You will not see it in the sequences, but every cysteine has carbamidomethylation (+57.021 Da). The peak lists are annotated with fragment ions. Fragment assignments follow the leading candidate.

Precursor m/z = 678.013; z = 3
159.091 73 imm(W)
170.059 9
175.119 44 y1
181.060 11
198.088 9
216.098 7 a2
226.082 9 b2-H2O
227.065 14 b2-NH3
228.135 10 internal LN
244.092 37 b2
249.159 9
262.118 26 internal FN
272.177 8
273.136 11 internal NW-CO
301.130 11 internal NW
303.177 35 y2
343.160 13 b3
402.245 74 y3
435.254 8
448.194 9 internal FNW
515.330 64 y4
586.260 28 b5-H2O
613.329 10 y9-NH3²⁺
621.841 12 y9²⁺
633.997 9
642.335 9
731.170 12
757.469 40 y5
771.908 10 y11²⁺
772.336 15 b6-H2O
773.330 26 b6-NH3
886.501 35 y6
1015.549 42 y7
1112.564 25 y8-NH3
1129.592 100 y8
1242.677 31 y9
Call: QDVFNWLNEEK(gg)IVQR (prob. 0.99)
Modifications: a diglycine remnant of ubiquitin on K11
Theoretical neutral mass: 2031.0174 Da
Bonds covered: 12 of 14
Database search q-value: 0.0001
Protein's organism: Mus musculus
Observed mass: 2031.017 Da

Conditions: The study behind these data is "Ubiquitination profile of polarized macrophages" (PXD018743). Organism of origin: Mus musculus. Conditions of this sample: material: macrophages; treatment: lipopolysaccharide; extract: K-ε-GG ubiquitin remnant peptide enrichment. Protease for the digest: trypsin. Instrument = Q Exactive; fragmentation = HCD.